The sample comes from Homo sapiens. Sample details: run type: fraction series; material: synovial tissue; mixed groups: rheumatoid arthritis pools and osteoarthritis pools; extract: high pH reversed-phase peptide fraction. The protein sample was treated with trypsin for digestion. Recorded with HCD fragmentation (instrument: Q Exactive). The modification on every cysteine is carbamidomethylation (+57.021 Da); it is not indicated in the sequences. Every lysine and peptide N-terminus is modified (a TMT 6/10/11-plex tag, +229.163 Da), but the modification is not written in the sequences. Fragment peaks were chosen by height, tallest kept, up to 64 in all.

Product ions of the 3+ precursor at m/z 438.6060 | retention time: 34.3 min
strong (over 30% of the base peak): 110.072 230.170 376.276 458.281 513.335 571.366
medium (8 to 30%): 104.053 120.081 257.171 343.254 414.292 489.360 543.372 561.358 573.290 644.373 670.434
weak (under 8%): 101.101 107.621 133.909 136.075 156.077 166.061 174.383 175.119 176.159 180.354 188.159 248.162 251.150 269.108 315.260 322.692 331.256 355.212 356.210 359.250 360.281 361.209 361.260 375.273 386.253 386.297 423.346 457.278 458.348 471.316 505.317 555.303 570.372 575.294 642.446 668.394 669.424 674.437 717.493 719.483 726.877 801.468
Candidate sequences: {"LDIVMHK": 0.99}
Molecular formula: C54[13C]8H106N12[15N]2O14S
Calculated mass: 1312.7943 Da
Explained intensity: 79%
Bond coverage: 6 of 6
Observed mass: 1312.796 Da
Stretches of unproven order: none
Fragment assignments: 376.276 -> y1; 513.335 -> y2; 257.171 -> y2^2+; 644.373 -> y3; 322.692 -> y3^2+; 343.254 -> b1; 458.281 -> b2; 571.366 -> b3; 670.434 -> b4; 801.468 -> b5; 359.250 -> y1-NH3; 315.260 -> a1; 543.372 -> a3; 269.108 -> int MH; 104.053 -> imm(M); 110.072 -> imm(H); 230.170 -> tag ion